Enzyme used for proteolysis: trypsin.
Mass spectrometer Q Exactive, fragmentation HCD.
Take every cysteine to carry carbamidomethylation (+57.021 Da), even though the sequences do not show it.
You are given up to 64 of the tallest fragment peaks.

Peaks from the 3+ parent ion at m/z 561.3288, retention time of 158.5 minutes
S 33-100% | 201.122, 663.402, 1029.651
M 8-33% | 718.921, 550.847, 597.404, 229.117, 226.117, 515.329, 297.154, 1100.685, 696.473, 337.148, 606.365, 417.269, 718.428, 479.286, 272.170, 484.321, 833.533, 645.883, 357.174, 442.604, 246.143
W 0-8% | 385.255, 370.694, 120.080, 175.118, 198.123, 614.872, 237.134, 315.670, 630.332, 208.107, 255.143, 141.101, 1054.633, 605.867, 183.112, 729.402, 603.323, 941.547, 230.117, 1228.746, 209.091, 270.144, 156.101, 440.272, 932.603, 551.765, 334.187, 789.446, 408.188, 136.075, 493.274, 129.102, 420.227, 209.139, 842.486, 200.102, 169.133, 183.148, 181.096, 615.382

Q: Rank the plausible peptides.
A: DIQPQAPVHVLVIPR (high)

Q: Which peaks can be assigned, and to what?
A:
- y1, 175.118
- y2, 272.170
- y3, 385.255
- y4, 484.321
- y5, 597.404
- y6, 696.473
- y7, 833.533
- y7^2, 417.269
- y8, 932.603
- y9, 1029.651
- y9^2, 515.329
- y10, 1100.685
- y10^2, 550.847
- y11, 1228.746
- y11^2, 614.872
- y12^2, 663.402
- y12^3, 442.604
- b2, 229.117
- b3, 357.174
- y2-17, 255.143
- y11-17^2, 606.365
- y13-17^2, 718.921
- a2, 201.122
- int QP-28, 198.123
- int QA, 200.102
- int VH-28, 209.139
- int QP, 226.117
- int VH, 237.134
- int PQA, 297.154
- int PVH, 334.187
- int PQAPV, 493.274
- int PQAPVH, 630.332